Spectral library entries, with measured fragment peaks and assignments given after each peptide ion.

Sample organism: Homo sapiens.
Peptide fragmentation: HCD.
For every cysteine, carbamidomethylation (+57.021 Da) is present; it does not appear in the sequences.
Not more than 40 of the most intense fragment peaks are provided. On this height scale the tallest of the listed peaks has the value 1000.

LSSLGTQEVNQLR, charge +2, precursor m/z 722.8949
1) 173.1279 [148] = a2
2) 175.1190 [256] = y1
3) 183.1127 [49] = b2-H2O
4) 201.1226 [127] = b2
5) 211.5868 [22]
6) 240.1344 [25]
7) 252.1330 [98]
8) 270.1444 [359] = b3-H2O
9) 288.1547 [124] = b3
10) 288.2029 [44] = y2
11) 322.1858 [178]
12) 355.2314 [48]
13) 373.2425 [112]
14) 383.2255 [48] = b4-H2O
15) 437.2133 [26]
16) 469.6906 [28]
17) 513.7700 [59] = y9-H2O^2
18) 530.3001 [222] = y4
19) 535.9878 [29]
20) 604.8207 [40]
21) 613.8276 [114] = y11-H2O^2
22) 629.3683 [189] = y5
23) 659.7791 [41]
24) 669.8180 [51]
25) 682.8189 [48]
26) 691.8351 [1000]
27) 713.8866 [62] = precursor-H2O^2
28) 714.8134 [116]
29) 758.4161 [262] = y6
30) 869.4608 [36] = y7-NH3
31) 886.4748 [305] = y7
32) 987.5140 [215] = y8
33) 1026.5413 [124] = y9-H2O
34) 1027.5205 [110] = y9-NH3
35) 1044.5430 [747] = y9
36) 1157.6322 [114] = y10
37) 1208.5503 [47]
38) 1244.6650 [45] = y11
39) 1245.6744 [53] = y11 isotope
40) 1245.9662 [43]
Chance of being right: 99%